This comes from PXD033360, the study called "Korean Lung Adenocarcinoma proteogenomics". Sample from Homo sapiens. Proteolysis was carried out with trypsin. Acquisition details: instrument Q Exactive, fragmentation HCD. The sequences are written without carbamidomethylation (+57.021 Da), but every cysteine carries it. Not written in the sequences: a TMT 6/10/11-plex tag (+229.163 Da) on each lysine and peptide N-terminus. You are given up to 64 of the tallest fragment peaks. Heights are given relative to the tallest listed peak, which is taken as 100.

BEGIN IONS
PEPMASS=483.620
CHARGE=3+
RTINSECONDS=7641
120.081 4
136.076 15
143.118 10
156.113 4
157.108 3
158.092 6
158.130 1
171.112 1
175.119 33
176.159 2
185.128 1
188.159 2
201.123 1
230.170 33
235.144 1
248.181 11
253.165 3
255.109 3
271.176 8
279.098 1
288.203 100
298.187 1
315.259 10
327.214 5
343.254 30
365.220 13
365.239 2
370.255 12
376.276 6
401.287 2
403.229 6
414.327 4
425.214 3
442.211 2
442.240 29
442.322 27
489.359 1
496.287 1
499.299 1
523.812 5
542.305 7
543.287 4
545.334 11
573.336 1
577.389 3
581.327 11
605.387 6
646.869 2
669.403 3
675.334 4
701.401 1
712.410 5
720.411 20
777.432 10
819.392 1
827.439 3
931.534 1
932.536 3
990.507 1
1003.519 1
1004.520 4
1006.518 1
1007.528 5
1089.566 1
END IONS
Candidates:
1. LVYDGIRDIR, probability 99%
Formula: C62[13C]4H110N17[15N]O18 | Source protein: Catenin alpha-1 (CTNNA1, P35221) | Residues whose order the peaks leave open: I6-R7
Annotation: 136.076 = immonium Y, 143.118 = int. GI-CO, 157.108 = y1-H2O, 158.092 = y1-NH3, 171.112 = int. GI, 175.119 = y1, 230.170 = cleaved tag, 271.176 = y2-NH3, 279.098 = int. YD, 288.203 = y2, 315.259 = a1, 327.214 = int. GIR, 343.254 = b1, 365.220 = y6^2+, 403.229 = y3, 414.327 = a2, 442.240 = int. DGIR, 442.322 = b2, 523.812 = b7^2+, 542.305 = y4-NH3, 577.389 = a3, 581.327 = b8^2+, 605.387 = b3, 712.410 = y6-NH3, 720.411 = b4, 777.432 = b5, 827.439 = y7-NH3, 990.507 = y8-NH3, 1007.528 = y8, 1089.566 = y9-NH3